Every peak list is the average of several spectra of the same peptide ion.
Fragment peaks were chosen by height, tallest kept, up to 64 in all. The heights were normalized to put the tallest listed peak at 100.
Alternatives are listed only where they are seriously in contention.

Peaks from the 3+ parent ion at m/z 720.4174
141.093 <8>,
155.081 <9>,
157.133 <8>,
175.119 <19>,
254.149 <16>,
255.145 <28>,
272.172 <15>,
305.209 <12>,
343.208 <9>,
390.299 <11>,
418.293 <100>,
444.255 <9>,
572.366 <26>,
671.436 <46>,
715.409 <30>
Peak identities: b1 = 418.293 | b4 = 671.436 | y7 = 715.409 | y2-NH3 = 255.145 | b3 = 572.366 | y1 = 175.119 | PGV internal = 254.149 | y2 = 272.172 | cleaved tag = 305.209 | a1 = 390.299 | PG internal = 155.081 | y3 = 343.208 | y4 = 444.255
Peptide: [iTRAQ8plex]-IPGVIALFDVDGTLTAPR (prob. 0.90)
Modified residues: an iTRAQ 8-plex tag on the N-terminus
Molecular formula: C92[13C]7H163N24[15N]O28
Calculated monoisotopic mass: 2158.2305 Da
Explained intensity: 96%
Bond coverage: 8 of 17
Protein match: Phosphomannomutase (PMM, O80840)
Organism: Arabidopsis thaliana

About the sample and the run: Species: Arabidopsis thaliana. Fragmentation | HCD.